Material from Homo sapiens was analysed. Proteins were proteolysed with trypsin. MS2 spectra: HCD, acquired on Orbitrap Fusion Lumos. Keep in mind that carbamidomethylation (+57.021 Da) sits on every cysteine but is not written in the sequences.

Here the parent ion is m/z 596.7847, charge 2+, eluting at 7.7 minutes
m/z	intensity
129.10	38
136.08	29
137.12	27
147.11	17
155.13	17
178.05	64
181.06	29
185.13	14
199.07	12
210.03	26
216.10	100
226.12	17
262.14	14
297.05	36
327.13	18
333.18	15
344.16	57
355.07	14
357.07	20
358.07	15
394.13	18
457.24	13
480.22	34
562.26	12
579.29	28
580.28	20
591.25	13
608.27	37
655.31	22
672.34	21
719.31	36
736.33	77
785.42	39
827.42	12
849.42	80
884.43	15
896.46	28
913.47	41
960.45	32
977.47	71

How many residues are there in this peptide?
A total of 10 residues.

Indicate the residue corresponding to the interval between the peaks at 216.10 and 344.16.
The residue matching the gap of 128.06 is glutamine (Q), residue mass 128.06.

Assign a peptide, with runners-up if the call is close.
- SQQIQQM[+15.9949]ADK: confident

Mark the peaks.
129.10 → y1-H2O
147.11 → y1
199.07 → b2-NH3
216.10 → b2
262.14 → y2
327.13 → b3-NH3
333.18 → y3
344.16 → b3
457.24 → b4
591.25 → y5-NH3
608.27 → y5
719.31 → y6-NH3
736.33 → y6
785.42 → y7-CH4SO
849.42 → y7
913.47 → y8-CH4SO
960.45 → y8-NH3
977.47 → y8